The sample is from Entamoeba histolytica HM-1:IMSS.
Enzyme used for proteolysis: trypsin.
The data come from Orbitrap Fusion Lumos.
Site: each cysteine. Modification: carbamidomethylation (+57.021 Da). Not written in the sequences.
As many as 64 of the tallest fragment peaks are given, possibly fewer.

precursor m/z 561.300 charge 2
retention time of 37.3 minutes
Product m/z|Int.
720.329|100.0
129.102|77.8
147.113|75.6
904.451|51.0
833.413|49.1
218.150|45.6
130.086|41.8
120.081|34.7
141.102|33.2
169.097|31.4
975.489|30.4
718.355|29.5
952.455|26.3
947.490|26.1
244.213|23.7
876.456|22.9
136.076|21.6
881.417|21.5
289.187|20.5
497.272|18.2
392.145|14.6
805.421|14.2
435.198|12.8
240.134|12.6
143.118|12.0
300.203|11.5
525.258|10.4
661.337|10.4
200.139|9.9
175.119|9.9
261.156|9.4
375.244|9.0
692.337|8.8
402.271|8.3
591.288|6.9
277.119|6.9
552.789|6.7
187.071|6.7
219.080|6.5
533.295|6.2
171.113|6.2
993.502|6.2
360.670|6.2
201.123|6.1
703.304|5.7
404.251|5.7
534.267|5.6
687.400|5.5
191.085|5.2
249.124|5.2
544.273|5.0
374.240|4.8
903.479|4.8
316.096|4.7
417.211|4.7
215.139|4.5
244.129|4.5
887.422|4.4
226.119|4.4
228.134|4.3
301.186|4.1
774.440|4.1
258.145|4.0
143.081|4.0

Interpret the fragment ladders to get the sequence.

Precursor record: m/z 561.300 | charge 2+ | neutral mass 1120.585 Da.

y series, reading in from the C-terminus, initial value water plus a proton (19.018):
y1 147.113: +128.095 = K
y2 218.150: +71.037 = A
y3 289.187: +71.037 = A
y4 402.271: +113.084 = L/I
y ion 687.400: +285.129 = perhaps E + R, or V + W (order unknown)
Mass difference, last y ion to MH+: 434.19 = a gap, not read here

Reading the b ions from the N-terminus, with a proton (1.007) as the start:
b ion 435.198: +434.191 = a gap, not read here
b ion 534.267: +99.069 = V
b ion 591.288: +57.021 = G
b ion 720.329: +129.041 = E
b ion 833.413: +113.084 = L/I
b ion 904.451: +71.038 = A
b ion 975.489: +71.038 = A
Last b -> MH+ - H2O (whole peptide): 128.09 = K

From these steps alone: [434.191]VGELAAK. Read L as L or I.

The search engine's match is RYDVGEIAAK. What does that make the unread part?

- RYD: calculated 434.191, observed 434.191
Peptide mass: 1120.588 Da (calculated).

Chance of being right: 99%
Fragment assignments: b6 at 720.329; y1-H2O at 129.102; y1 at 147.113; b8 at 904.451; b7 at 833.413; y2 at 218.150; y1-NH3 at 130.086; b9 at 975.489; y9-H2O at 947.490; a8 at 876.456; imm Y at 136.076; y3 at 289.187; a7 at 805.421; b3 at 435.198; y2-H2O at 200.139; a6 at 692.337; y4 at 402.271; b5 at 591.288; precursor-NH3++ at 552.789; int GE at 187.071; b6++ at 360.670; y2-NH3 at 201.123; b6-NH3 at 703.304; b4 at 534.267; y7 at 687.400; b7++ at 417.211; b8-NH3 at 887.422; int AA at 143.081